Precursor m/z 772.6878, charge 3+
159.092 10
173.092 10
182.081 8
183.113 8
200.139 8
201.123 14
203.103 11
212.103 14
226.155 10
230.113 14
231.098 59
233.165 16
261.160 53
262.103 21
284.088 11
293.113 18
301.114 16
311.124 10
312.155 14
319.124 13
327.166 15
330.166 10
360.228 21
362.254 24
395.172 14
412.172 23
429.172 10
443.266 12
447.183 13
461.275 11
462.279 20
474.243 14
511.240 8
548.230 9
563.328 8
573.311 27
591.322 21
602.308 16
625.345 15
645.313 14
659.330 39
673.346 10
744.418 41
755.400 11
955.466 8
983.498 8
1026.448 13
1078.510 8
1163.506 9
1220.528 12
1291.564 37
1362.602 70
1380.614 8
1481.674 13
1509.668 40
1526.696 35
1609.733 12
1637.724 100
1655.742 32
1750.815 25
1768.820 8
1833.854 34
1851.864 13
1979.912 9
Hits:
1. EPWLHSMYHGAAFQLTQGDQ 90%
Modified residues: none
Monoisotopic mass: 2315.0430 Da
Error: -0.6 ppm
Share of listed intensity explained: 43%
Bond coverage: 7 of 19
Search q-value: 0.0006
Protein: Lymphotoxin-alpha (LTA, P01374)
Protein positions: 161-180
Organism: Homo sapiens
Precursor neutral mass: 2315.042 Da
Residues the ladder does not order: E1-G10, F13-Q14, D19-Q20
Fragment annotation: {"y2": 262.103, "y3": 319.124, "y4": 447.183, "y5": 548.230, "y10": 1078.510, "b12": 1380.614, "b14": 1655.742, "b15": 1768.820, "y3-H2O": 301.114, "y4-H2O": 429.172, "b3-H2O": 395.172, "b5-H2O": 645.313, "b8-H2O": 1026.448, "b9-H2O": 1163.506, "b10-H2O": 1220.528, "b11-H2O": 1291.564, "b12-H2O": 1362.602, "b13-H2O": 1509.668, "b14-H2O": 1637.724, "b15-H2O": 1750.815, "b16-H2O": 1851.864, "b17-H2O": 1979.912, "internal-TQ-H2O": 212.103, "internal-TQ": 230.113, "imm. W": 159.092}

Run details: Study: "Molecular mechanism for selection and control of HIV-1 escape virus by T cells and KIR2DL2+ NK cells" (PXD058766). The study covers Homo sapiens and Human immunodeficiency virus 1. Conditions of this sample: strain: CD4.221-C*12:02; material: B lymphoblastoid cells; treatment: HIV-1 NL4-3 PolV472A infection; genotype: virus Pol V472A mutant; time: 3 days post infection; extract: HLA class I peptides (W6/32 immunoprecipitation); fraction: even fraction pool. No protease was added before measurement. Analysis was carried out on Q Exactive HF.